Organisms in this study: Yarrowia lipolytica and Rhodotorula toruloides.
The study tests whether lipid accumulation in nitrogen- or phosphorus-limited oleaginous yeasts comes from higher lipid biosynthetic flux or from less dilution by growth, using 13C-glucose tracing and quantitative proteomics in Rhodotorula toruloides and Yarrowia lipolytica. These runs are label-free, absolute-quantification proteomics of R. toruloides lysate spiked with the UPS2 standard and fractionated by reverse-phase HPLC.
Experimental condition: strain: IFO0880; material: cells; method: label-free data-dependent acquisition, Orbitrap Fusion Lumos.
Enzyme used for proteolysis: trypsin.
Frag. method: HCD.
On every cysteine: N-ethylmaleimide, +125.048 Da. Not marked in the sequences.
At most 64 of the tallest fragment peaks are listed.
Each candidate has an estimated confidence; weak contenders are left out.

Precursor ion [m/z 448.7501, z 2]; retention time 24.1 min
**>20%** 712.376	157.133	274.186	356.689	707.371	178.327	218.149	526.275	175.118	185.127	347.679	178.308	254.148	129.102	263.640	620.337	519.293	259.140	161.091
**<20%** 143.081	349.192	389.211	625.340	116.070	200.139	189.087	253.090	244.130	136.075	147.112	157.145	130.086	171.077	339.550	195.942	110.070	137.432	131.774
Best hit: ALSVHDVR
Assignment confidence: 0.99
Chemical formula: C38H65N13O12; Observed mass: 895.486 Da
Peaks accounted for: imm(H) = 110.070 | a2 = 157.133 | y1 = 175.118 | b2 = 185.127 | HD internal = 253.090 | b3-18 = 254.148 | y4^2 = 263.640 | y2 = 274.186 | y6^2 = 356.689 | y3 = 389.211 | y4 = 526.275 | y5 = 625.340 | y6 = 712.376